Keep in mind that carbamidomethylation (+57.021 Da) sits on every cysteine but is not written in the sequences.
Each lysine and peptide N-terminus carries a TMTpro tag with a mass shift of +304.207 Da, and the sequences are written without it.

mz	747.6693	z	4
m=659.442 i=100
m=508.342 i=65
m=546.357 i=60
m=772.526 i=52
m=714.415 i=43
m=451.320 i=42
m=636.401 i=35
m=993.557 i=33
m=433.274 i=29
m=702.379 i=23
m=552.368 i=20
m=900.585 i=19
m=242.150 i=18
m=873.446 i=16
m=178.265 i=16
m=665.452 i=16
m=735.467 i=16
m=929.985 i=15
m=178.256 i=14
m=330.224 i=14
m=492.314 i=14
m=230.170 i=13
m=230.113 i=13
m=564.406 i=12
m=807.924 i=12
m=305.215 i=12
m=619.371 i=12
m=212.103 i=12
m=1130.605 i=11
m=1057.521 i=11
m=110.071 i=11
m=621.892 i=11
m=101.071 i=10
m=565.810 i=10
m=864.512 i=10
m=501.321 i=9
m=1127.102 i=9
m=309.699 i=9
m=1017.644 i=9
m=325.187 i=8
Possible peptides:
1. QLLLQTQLMDQLQHEEVQGK (prob. 99%)
Mods: only the fixed ones | Molecular formula: C118[13C]14H221N31[15N]4O40S | Matched intensity: 72% | Cleavages seen: 15 of 19 | Measured neutral mass: 2986.648 Da
Peaks accounted for: 101.07 is immonium Q, 110.07 is immonium H, 212.10 is int QT-H2O, 230.11 is int QT, 242.15 is int LQ, 305.22 is cleaved tag, 433.27 is b(1), 451.32 is y(1), 508.34 is y(2), 546.36 is b(2), 565.81 is y(7)²⁺, 619.37 is y(3)-NH3, 636.40 is y(3), 659.44 is b(3), 735.47 is y(4), 772.53 is b(4), 807.92 is y(11)²⁺, 864.51 is y(5), 873.45 is y(12)²⁺, 900.59 is b(5), 929.99 is y(13)²⁺, 993.56 is y(6), 1127.10 is b(16)²⁺, 1130.61 is y(7)

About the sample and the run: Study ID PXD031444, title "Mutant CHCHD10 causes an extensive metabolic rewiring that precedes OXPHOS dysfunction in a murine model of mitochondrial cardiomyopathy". Sample source (organism): Mus musculus. The sample: material: heart. Cleaved with trypsin. Which instrument and fragmentation? Orbitrap Fusion Lumos and HCD.